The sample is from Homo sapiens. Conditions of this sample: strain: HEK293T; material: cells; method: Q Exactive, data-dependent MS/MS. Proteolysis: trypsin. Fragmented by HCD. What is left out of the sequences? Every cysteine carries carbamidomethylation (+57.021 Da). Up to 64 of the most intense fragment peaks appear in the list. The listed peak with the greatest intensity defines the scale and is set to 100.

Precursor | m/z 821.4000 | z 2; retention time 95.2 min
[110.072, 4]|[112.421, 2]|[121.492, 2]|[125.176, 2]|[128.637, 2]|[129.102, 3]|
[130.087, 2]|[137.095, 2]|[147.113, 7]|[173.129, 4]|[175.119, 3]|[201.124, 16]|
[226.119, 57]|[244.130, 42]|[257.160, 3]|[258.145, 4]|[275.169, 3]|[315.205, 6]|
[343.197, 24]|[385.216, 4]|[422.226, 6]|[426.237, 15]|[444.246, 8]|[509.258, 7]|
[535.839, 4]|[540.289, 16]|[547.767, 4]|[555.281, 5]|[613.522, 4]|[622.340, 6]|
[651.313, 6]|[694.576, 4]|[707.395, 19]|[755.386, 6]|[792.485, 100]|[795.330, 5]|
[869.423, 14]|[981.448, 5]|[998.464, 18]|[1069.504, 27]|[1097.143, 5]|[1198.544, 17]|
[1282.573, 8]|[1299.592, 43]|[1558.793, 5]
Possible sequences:
#1 (carb)-SLVTEAENSQHQQK, probability 99%
Molecular formula: C66H108N22O27
Explained intensity: 66%
Bonds covered: 10 of 13
From protein: Protein 4.1 (EPB41, P11171)
Taxon: Homo sapiens
Precursor neutral mass: 1640.785 Da
Peak labels: Imm-H (110.072), y1-H2O (129.102), y1-NH3 (130.087), y1 (147.113), internal VT-CO (173.129), internal VT (201.124), b2-H2O (226.119), b2 (244.130), y2-H2O (257.160), y2-NH3 (258.145), y2 (275.169), a3 (315.205), b3 (343.197), b4-H2O (426.237), b4 (444.246), y4 (540.289), b5-H2O (555.281), y5-NH3 (651.313), y6 (755.386), y7 (869.423), y8-NH3 (981.448), y8 (998.464), y9 (1069.504), y10 (1198.544), y11-NH3 (1282.573), y11 (1299.592)